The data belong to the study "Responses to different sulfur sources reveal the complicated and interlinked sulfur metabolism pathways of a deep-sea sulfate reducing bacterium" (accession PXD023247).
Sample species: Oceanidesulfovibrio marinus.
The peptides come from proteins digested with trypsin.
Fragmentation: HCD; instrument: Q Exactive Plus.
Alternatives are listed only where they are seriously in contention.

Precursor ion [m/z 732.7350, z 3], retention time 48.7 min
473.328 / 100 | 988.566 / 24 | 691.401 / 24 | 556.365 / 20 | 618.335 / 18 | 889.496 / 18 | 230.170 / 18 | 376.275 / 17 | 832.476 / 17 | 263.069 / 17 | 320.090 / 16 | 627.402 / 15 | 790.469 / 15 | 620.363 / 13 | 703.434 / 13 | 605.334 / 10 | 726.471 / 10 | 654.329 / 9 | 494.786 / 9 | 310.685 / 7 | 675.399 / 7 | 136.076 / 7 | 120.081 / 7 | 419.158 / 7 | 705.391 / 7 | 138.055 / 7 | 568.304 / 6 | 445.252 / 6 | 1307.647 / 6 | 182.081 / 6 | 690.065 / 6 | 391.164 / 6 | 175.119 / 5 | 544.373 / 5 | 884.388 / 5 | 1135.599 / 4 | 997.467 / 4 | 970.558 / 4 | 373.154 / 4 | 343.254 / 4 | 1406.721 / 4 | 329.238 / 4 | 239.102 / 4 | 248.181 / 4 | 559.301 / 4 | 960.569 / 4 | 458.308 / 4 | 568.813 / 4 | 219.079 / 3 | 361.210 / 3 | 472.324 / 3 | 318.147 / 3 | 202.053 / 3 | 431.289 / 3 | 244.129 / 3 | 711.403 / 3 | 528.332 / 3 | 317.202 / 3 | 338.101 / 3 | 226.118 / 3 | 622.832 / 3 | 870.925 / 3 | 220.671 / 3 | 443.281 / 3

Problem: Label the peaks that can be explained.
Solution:
376.275,y1 +K(+229.16)
473.328,y2 +P
620.363,y3 +M(+15.99)
310.685,y3²⁺
691.401,y4 +A
790.469,y5 +V
329.238,b1 +(+229.16)-V
443.281,b2 +N
556.365,b3 +I
703.434,b4 +F
832.476,b5 +E
889.496,b6 +G
988.566,b7 +V
1135.599,b8 +M(+15.99)
1307.647,b10 +DG
1406.721,b11 +V
627.402,y4-CH4SO
726.471,y5-CH4SO
970.558,b7-H2O
960.569,a7
711.403,precursor-CH4SO³⁺
219.079,internal AM(+15.99)
263.069,internal M(+15.99)D
318.147,internal VAM(+15.99)
320.090,internal M(+15.99)DG
419.158,internal GVM(+15.99)D
120.081,imm(F)
230.170,cleaved tag

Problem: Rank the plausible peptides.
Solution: (+229.16)-VNIFEGVM(+15.99)DGVVAM(+15.99)PK(+229.16) (99%)

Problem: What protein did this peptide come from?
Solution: Molybdopterin oxidoreductase (DQK91_01690, A0A6P1ZMU5), residues 620 to 635; the same sequence is also encoded elsewhere (other genes: 1).

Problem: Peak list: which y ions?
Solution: y1, y2, y3, y4 and y5.